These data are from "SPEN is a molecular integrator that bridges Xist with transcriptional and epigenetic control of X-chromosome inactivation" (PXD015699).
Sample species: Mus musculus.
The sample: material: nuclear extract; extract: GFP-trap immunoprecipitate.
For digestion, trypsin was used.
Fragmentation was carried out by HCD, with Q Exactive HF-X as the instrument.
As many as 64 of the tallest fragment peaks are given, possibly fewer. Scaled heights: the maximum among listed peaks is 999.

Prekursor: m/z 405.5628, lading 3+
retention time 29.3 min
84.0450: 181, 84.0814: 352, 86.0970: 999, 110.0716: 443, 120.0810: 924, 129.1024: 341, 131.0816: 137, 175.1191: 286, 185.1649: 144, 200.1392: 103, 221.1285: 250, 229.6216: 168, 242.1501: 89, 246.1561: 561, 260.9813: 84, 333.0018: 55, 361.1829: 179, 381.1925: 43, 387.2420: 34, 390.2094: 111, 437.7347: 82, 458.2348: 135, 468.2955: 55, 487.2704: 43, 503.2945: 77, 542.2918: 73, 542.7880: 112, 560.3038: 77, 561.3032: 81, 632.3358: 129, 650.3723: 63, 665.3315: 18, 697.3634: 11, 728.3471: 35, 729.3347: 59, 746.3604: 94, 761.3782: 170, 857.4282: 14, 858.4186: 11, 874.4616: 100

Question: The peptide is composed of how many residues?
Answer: Residue count: 10.

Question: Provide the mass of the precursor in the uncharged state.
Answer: 1213.667 Da, from (m/z − 1.00728) × 3.

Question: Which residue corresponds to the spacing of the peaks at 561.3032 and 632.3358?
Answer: Delta = 71.0326; match: alanine (A) (residue mass 71.0371).

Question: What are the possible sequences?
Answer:
1) IQVLEAEREK (firm)

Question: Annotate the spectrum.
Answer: 84.0450 imm E-H2O; 84.0814 imm K-NH3; 86.0970 imm L/I; 129.1024 y1-H2O; 242.1501 b2; 381.1925 y6²⁺; 437.7347 y7²⁺; 487.2704 y8²⁺; 542.2918 y9-H2O²⁺; 542.7880 y9-NH3²⁺; 561.3032 y4; 632.3358 y5; 761.3782 y6; 857.4282 y7-NH3; 874.4616 y7

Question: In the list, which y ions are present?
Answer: y4, y5, y6, y7 and y8.